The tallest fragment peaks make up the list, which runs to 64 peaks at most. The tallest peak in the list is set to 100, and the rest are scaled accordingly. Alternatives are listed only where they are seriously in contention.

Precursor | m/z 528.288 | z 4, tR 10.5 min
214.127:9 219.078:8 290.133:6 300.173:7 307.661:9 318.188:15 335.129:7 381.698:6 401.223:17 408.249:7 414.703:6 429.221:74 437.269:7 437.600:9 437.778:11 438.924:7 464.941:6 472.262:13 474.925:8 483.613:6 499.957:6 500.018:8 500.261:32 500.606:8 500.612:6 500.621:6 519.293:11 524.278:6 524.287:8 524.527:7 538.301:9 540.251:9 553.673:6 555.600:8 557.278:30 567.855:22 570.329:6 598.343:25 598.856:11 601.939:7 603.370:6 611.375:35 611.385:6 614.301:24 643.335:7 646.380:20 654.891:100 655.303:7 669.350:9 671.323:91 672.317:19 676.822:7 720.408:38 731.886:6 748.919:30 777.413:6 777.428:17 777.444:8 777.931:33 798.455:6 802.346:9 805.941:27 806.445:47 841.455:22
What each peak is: 214.13 b2; 219.08 int(MS); 401.22 a4; 429.22 b4; 472.26 a5; 500.26 b5; 540.25 b6-NH3; 557.28 b6; 567.86 y9++; 611.38 y10++; 614.30 b7; 646.38 y11-NH3++; 654.89 y11++; 671.32 b8; 676.82 b14++; 720.41 y12++; 748.92 y13++; 777.43 y14++; 805.94 y15++; 806.45 y15++ 13C; 841.46 y16++
Proposed peptide: RGSQAGGGMSSFKTRVKSRI (confident)
Chemical formula: C87H152N32O27S | Bonds covered: 10 of 19 | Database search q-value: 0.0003 | Protein match: Seminal vesicle secretory protein 5 (Svs5, P30933) | Location: 101-120 | Taxon: Mus musculus | Neutral mass: 2109.123 Da | Stretches of unproven order: R1-G2, S3-Q4, F12-T14, R15-I20

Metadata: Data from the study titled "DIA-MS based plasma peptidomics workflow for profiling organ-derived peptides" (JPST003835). The sample is from Mus musculus. The samples were not digested with a protease. What were the spectra measured on? timsTOF HT.